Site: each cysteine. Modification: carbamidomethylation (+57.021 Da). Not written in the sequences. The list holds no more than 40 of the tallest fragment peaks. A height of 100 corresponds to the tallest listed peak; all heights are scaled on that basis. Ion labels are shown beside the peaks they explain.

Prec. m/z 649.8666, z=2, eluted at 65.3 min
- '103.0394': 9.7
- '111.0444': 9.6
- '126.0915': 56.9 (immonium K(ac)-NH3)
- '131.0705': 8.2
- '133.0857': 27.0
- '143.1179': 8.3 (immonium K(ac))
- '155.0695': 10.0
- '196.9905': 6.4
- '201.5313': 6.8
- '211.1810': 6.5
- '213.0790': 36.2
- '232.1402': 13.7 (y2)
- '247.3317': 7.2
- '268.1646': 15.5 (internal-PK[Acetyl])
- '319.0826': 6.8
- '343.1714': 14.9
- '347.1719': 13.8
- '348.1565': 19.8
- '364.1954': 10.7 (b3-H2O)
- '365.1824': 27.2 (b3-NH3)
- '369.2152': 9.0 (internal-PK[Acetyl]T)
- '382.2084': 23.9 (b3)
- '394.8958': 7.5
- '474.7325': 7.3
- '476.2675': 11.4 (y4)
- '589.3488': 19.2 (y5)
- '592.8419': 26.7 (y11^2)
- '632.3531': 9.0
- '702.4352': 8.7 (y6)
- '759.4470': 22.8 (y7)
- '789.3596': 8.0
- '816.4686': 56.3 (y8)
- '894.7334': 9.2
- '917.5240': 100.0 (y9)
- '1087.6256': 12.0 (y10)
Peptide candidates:
1. NPK[Acetyl]TGGIIMLGR, high
Modifications: acetylation on K3 | Molecular formula: C56H99N17O16S | Share of listed intensity explained: 65% | Protein: Acetoacetyl-CoA synthetase (Aacs, Q9D2R0) | Protein positions: 528-539 | Species: Mus musculus

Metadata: Derived from Mus musculus. The sample: strain: 3T3-L1; material: differentiating adipocyte cells; extract: acetyl-lysine peptide immunoaffinity enrichment. Digestion enzyme: trypsin. Run on Q Exactive HF.